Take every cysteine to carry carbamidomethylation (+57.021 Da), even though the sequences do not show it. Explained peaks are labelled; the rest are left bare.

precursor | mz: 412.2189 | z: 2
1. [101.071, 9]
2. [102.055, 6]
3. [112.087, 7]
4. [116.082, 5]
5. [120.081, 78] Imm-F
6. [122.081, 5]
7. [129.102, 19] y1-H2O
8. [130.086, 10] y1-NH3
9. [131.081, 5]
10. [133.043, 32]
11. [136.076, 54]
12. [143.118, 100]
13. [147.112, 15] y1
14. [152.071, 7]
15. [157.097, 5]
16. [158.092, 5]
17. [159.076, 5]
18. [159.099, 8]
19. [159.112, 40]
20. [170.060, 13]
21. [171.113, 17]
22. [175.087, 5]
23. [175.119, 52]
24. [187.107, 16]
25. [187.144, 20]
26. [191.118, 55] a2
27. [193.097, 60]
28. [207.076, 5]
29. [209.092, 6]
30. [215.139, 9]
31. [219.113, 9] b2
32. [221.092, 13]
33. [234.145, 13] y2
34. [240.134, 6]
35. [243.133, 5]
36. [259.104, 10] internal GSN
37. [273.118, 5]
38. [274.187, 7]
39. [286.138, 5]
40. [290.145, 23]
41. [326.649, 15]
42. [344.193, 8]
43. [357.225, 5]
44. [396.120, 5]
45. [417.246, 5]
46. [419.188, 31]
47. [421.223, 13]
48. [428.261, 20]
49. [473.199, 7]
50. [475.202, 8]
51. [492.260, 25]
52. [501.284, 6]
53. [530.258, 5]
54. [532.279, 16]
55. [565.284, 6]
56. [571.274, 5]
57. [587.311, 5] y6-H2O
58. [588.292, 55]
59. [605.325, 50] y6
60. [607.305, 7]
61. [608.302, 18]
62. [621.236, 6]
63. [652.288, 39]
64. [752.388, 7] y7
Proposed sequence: AFGSNISK
Assignment confidence: fairly high, 90%
Could also be: none
Mods: none | Molecular formula: C36H58N10O12 | Precursor error: -0.4 ppm | Matched intensity: 24% | Cleavages seen: 4 of 7 | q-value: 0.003

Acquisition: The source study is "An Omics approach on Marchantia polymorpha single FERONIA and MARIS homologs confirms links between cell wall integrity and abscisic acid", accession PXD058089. Sample: Marchantia polymorpha. Conditions of this sample: run type: fraction series; material: thallus with rhizoids; pooled conditions: Tak-1, Tak-2, Mpfer-1, Mpmri-1; extract: strong cation exchange fractionation; fraction: SCX fraction 6. Digest: trypsin. Spectra were acquired by HCD fragmentation; the instrument was Q Exactive Plus.